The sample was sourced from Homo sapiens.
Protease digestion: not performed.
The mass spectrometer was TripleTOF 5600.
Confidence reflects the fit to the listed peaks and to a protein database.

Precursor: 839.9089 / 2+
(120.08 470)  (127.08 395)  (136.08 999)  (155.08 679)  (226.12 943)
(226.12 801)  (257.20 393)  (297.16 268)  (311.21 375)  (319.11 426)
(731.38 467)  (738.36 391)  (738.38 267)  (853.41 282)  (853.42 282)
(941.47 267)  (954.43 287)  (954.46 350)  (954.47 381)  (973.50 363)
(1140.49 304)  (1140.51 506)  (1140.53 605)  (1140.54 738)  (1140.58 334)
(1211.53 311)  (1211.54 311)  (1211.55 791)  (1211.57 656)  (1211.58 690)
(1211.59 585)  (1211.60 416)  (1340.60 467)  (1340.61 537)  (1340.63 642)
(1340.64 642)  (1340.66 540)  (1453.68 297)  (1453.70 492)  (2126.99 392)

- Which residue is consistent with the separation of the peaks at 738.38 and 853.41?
  They sit 115.03 apart, and that matches aspartate (D) (residue mass 115.03).

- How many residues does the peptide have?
  Length: 15 residues.

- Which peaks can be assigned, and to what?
  127.08  a_2
155.08  b_2
226.12  b_3
738.38  y_6
853.41  y_7
954.46  y_8
1140.53  y_9
1211.57  y_10
1340.61  y_11
1453.70  y_12

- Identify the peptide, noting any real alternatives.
  GPALEAWTDRELSSF
Reliability: 0.99

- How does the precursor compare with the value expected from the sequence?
  The m/z should be 839.9072 in theory, so the error is +2.0 ppm.

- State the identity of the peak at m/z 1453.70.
  The peak at m/z 1453.70 is y_12: the last 12 residues (LEAWTDRELSSF), charge 1+.